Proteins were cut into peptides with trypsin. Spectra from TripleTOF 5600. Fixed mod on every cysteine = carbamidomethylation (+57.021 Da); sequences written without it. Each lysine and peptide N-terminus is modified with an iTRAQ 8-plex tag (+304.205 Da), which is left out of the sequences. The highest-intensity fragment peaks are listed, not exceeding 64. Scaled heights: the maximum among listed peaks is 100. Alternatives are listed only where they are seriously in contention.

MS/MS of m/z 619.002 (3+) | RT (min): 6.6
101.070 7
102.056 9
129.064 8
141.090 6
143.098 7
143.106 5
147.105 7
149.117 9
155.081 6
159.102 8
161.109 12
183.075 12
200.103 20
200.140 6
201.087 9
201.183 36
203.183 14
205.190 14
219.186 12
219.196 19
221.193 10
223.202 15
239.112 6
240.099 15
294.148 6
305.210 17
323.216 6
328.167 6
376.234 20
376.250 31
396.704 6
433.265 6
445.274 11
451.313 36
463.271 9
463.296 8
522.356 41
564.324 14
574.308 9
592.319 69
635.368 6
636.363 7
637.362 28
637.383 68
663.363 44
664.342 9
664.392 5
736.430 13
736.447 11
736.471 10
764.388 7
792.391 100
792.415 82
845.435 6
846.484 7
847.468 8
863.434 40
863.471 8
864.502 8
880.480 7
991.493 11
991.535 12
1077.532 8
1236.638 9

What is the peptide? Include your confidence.
ASEAEAQQVDAK, 0.99

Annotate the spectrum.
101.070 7 Imm-Q
102.056 9 Imm-E
129.064 8 unassigned
141.090 6 unassigned
143.098 7 unassigned
143.106 5 unassigned
147.105 7 unassigned
149.117 9 unassigned
155.081 6 unassigned
159.102 8 unassigned
161.109 12 unassigned
183.075 12 EA-H2O internal
200.103 20 AQ internal
200.140 6 unassigned
201.087 9 EA internal
201.183 36 unassigned
203.183 14 unassigned
205.190 14 unassigned
219.186 12 unassigned
219.196 19 unassigned
221.193 10 unassigned
223.202 15 unassigned
239.112 6 unassigned
240.099 15 unassigned
294.148 6 unassigned
305.210 17 intact tag
323.216 6 unassigned
328.167 6 unassigned
376.234 20 unassigned
376.250 31 b1
396.704 6 unassigned
433.265 6 unassigned
445.274 11 b2-H2O
451.313 36 y1
463.271 9 unassigned
463.296 8 unassigned
522.356 41 y2
564.324 14 a3
574.308 9 b3-H2O
592.319 69 b3
635.368 6 a4
636.363 7 unassigned
637.362 28 unassigned
637.383 68 y3
663.363 44 b4
664.342 9 unassigned
664.392 5 unassigned
736.430 13 unassigned
736.447 11 y4
736.471 10 unassigned
764.388 7 unassigned
792.391 100 unassigned
792.415 82 b5
845.435 6 b6-H2O
846.484 7 y5-H2O
847.468 8 y5-NH3
863.434 40 b6
863.471 8 unassigned
864.502 8 y5
880.480 7 unassigned
991.493 11 b7
991.535 12 unassigned
1077.532 8 unassigned
1236.638 9 unassigned

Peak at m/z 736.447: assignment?
The peak at m/z 736.447 belongs to y4, i.e. the last 4 residues (VDAK), charge 1+.